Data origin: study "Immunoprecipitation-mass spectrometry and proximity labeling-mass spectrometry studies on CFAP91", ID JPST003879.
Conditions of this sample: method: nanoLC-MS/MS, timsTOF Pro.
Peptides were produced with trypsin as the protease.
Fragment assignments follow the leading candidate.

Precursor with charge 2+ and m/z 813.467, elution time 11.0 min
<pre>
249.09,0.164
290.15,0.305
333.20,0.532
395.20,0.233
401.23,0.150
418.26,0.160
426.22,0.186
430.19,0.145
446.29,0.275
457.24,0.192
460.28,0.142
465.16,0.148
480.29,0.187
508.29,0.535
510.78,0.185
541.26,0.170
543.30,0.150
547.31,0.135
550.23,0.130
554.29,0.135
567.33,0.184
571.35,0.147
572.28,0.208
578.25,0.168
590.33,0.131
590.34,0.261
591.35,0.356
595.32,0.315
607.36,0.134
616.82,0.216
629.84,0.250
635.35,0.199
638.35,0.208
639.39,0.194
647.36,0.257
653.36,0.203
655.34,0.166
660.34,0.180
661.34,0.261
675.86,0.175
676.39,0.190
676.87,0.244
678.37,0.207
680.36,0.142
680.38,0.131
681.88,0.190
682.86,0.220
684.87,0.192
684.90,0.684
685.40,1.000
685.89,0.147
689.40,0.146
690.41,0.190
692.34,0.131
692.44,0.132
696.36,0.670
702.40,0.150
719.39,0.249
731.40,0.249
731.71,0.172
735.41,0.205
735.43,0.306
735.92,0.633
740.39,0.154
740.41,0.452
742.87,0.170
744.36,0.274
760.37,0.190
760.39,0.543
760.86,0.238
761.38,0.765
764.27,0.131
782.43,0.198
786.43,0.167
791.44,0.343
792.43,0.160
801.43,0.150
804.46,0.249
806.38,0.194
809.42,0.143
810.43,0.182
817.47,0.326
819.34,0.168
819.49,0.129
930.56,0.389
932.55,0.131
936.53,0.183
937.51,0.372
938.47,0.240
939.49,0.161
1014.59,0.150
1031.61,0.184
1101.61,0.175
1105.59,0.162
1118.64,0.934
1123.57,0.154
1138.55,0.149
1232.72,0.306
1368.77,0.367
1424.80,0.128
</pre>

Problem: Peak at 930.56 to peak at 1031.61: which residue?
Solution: The gap amounts to 101.05; the matching residue is threonine (T) at residue mass 101.05.

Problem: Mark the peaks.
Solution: {"446.29": "y4", "590.34": "y6 +GS", "817.47": "y8 +QV", "930.56": "y9 +L", "1031.61": "y10 +T", "1118.64": "y11 +S", "1368.77": "y13 +HL", "684.90": "y13++", "735.43": "y14++ +T", "395.20": "b3 +[+57.0215]-VTH", "508.29": "b4 +L", "595.32": "b5 +S", "696.36": "b6 +T", "937.51": "b8 +LQ", "547.31": "b10++ +VG", "647.36": "b12++ +SL", "740.41": "b14++ +SV", "1014.59": "y10-NH3", "1101.61": "y11-NH3", "607.36": "y12-H2O++", "676.39": "y13-NH3++", "791.44": "b7-H2O", "638.35": "b12-H2O++", "681.88": "b13-H2O++", "731.40": "b14-H2O++", "480.29": "a4", "804.46": "precursor-H2O++", "685.40": "y13++ 13C"}

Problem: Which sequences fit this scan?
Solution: {"[+57.0215]-VTHLSTLQVGSLSVK": "85%"}

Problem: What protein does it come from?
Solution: Hydroxyacylglutathione hydrolase, mitochondrial (Hagh, Q99KB8), residues 138 to 152.

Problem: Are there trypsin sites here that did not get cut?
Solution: Missed sites: 0.

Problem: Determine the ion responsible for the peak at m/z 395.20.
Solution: That's b3 at m/z 395.20, in other words the first 3 residues (VTH), charge 1+.